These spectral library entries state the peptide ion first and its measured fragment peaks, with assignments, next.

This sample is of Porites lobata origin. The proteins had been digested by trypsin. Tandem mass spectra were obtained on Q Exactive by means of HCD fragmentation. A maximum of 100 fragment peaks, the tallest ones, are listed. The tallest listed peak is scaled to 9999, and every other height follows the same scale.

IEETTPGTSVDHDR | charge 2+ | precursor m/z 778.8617
[
    109.272 ... 552
    112.051 ... 622
    126.055 ... 454
    129.102 ... 435
    136.061 ... 313
    136.076 ... 560
    138.055 ... 426
    143.118 ... 301
    144.065 ... 225
    147.113 ... 412
    156.077 ... 226
    168.066 ... 239
    173.128 ... 278
    175.119 ... 1453 <y1>
    178.053 ... 324
    185.092 ... 727 <int TT-H2O>
    186.076 ... 680
    187.144 ... 253
    197.128 ... 266
    201.123 ... 229
    203.103 ... 231 <int TT>
    204.087 ... 852
    210.025 ... 1524
    213.087 ... 291 <int ET-H2O>
    215.139 ... 2060 <a2>
    231.097 ... 373 <int ET>
    241.081 ... 235 <int EE-H2O>
    242.150 ... 965
    243.134 ... 3070 <b2>
    251.068 ... 289
    259.092 ... 633 <int EE>
    272.171 ... 272
    274.187 ... 240
    290.146 ... 368 <y2>
    296.125 ... 377
    298.176 ... 223
    299.160 ... 225
    310.176 ... 1180
    314.072 ... 290
    314.134 ... 716
    322.187 ... 246
    324.118 ... 479
    326.171 ... 227
    330.166 ... 376
    342.129 ... 627 <int EET-H2O>
    344.182 ... 320 <a3>
    357.177 ... 483 <int TTPG>
    360.141 ... 376 <int EET>
    366.139 ... 234
    367.197 ... 278
    371.192 ... 2243
    372.176 ... 1117 <b3>
    374.240 ... 240
    391.234 ... 239
    407.155 ... 371
    409.244 ... 520
    425.167 ... 543
    427.203 ... 1650 <y3>
    442.265 ... 398
    443.177 ... 570
    443.250 ... 349
    455.213 ... 642 <b4-H2O>
    470.261 ... 1232
    473.223 ... 526 <b4>
    483.225 ... 223 <y9-H2O++>
    492.231 ... 2461 <y9++>
    507.096 ... 579
    511.240 ... 252
    520.240 ... 302
    533.748 ... 224 <y10-H2O++>
    534.263 ... 372
    538.250 ... 516
    538.287 ... 787
    542.233 ... 361 <y4>
    542.755 ... 592 <y10++>
    556.261 ... 1027 <b5-H2O>
    574.270 ... 252 <b5>
    575.270 ... 316
    576.288 ... 478
    579.275 ... 591
    590.289 ... 257
    606.361 ... 242
    633.325 ... 276
    648.796 ... 392 <y12-H2O++>
    657.801 ... 341 <y12++>
    713.316 ... 239 <y13-H2O++>
    722.322 ... 234 <y13++>
    728.331 ... 694 <y6>
    760.852 ... 419
    761.405 ... 235
    769.858 ... 326 <precursor-H2O++>
    809.340 ... 446
    821.380 ... 311
    886.401 ... 660 <y8>
    920.444 ... 318
    965.444 ... 582 <y9-H2O>
    983.453 ... 9999 <y9>
    1084.503 ... 1037 <y10>
    1185.549 ... 908 <y11>
    1314.592 ... 537 <y12>
]
Conf.: 99%

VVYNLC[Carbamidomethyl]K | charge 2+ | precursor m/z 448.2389
[
    64.873 ... 330
    70.066 ... 1335
    72.081 ... 9999 <immonium V>
    72.083 ... 111
    74.061 ... 206
    75.813 ... 133
    84.045 ... 482
    84.081 ... 1117 <immonium K-NH3>
    86.097 ... 9589 <immonium L/I>
    86.099 ... 147
    97.396 ... 354
    101.071 ... 375
    102.055 ... 177
    104.053 ... 104
    110.072 ... 681
    116.071 ... 415
    120.081 ... 2949
    129.066 ... 144
    129.102 ... 1503 <y1-H2O>
    130.086 ... 1071 <y1-NH3>
    133.043 ... 100 <immonium C(cam)>
    136.076 ... 2088 <immonium Y>
    147.113 ... 1617 <y1>
    158.092 ... 130
    171.149 ... 5727 <a2>
    173.128 ... 174
    175.119 ... 640
    185.165 ... 7411
    187.108 ... 685
    187.144 ... 1406
    189.087 ... 162
    191.118 ... 492
    196.144 ... 753
    197.128 ... 980
    199.144 ... 1060 <b2>
    200.139 ... 124
    201.123 ... 411
    203.121 ... 117
    207.113 ... 363
    210.025 ... 302
    213.160 ... 1653
    214.155 ... 554
    215.139 ... 388
    217.082 ... 716
    218.150 ... 339
    219.113 ... 358
    221.129 ... 329
    224.139 ... 135
    229.117 ... 104
    233.165 ... 289
    234.123 ... 206
    235.144 ... 119 <int VY-CO>
    237.124 ... 141
    249.123 ... 176
    258.145 ... 190
    262.119 ... 773
    263.138 ... 111 <int VY>
    273.178 ... 120
    274.121 ... 365 <int LC[Carbamidomethyl]>
    276.155 ... 180
    278.113 ... 553 <int YN>
    289.133 ... 143 <y2-H2O>
    307.143 ... 1226 <y2>
    319.172 ... 1694
    333.155 ... 616
    391.197 ... 565 <int YNL>
    394.161 ... 119
    416.814 ... 103
    420.227 ... 623 <y3>
    420.256 ... 144
    434.199 ... 383
    438.745 ... 1015
    439.219 ... 189
    444.282 ... 451
    534.269 ... 513 <y4>
    535.246 ... 1178
    540.266 ... 657
    578.270 ... 145
    601.333 ... 112
    653.349 ... 460
    661.315 ... 109
    664.304 ... 148
    677.340 ... 191
    682.315 ... 3984
    697.332 ... 1916 <y5>
    738.425 ... 101
    796.398 ... 165 <y6>
]
Conf.: 99%

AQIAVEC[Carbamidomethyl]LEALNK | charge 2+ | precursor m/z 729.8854
[
    101.071 ... 441 <immonium Q>
    104.053 ... 344
    110.072 ... 856
    120.081 ... 1653
    129.102 ... 1730 <y1-H2O>
    130.086 ... 784 <y1-NH3>
    133.043 ... 489 <immonium C(cam)>
    136.076 ... 1490
    143.118 ... 355
    147.076 ... 416
    147.113 ... 1144 <y1>
    150.058 ... 599
    155.081 ... 568
    157.134 ... 320
    159.076 ... 478
    166.050 ... 441
    167.081 ... 637
    171.113 ... 596
    172.072 ... 698
    173.128 ... 895
    175.119 ... 385
    183.076 ... 2788 <b2-NH3>
    185.129 ... 965
    185.165 ... 360
    187.108 ... 414
    187.144 ... 322
    193.097 ... 662
    197.128 ... 691
    200.103 ... 9999 <b2>
    201.124 ... 846
    207.080 ... 874
    207.097 ... 492
    210.025 ... 565
    214.155 ... 529
    215.139 ... 976
    217.137 ... 313
    218.150 ... 331
    221.092 ... 895
    226.119 ... 693
    227.103 ... 919
    227.175 ... 362
    228.134 ... 500
    229.118 ... 414
    230.096 ... 585
    242.149 ... 355
    243.134 ... 312
    244.128 ... 444 <y2-NH3>
    247.144 ... 340
    251.068 ... 298
    258.090 ... 411
    258.108 ... 339
    261.156 ... 1799 <y2>
    268.165 ... 862
    283.144 ... 954
    284.196 ... 393 <int IAV>
    287.099 ... 841
    296.160 ... 435 <b3-NH3>
    311.139 ... 3444
    313.187 ... 2468 <b3>
    314.207 ... 422
    320.181 ... 369
    339.202 ... 410
    341.182 ... 382
    343.197 ... 346
    347.138 ... 297
    358.197 ... 1627
    359.201 ... 1728
    367.196 ... 500 <b4-NH3>
    374.239 ... 632 <y3>
    384.224 ... 1084 <b4>
    389.147 ... 316 <int VEC[Carbamidomethyl]>
    395.229 ... 321
    400.183 ... 311
    410.207 ... 2391
    412.164 ... 394
    445.277 ... 1088 <y4>
    472.255 ... 655
    474.201 ... 311 <int C[Carbamidomethyl]LEA>
    475.265 ... 494
    525.247 ... 1244
    569.308 ... 359
    574.321 ... 643 <y5>
    634.283 ... 402
    676.848 ... 414
    687.405 ... 539 <y6>
    702.311 ... 322
    720.836 ... 425
    739.362 ... 444
    773.351 ... 373
    790.374 ... 344
    813.484 ... 831
    847.434 ... 1044 <y7>
    848.419 ... 340
    886.430 ... 497
    886.522 ... 296
    976.477 ... 2103 <y8>
    983.558 ... 485
    1075.544 ... 1850 <y9>
    1146.583 ... 2666 <y10>
    1259.665 ... 1234 <y11>
]
Conf.: 99%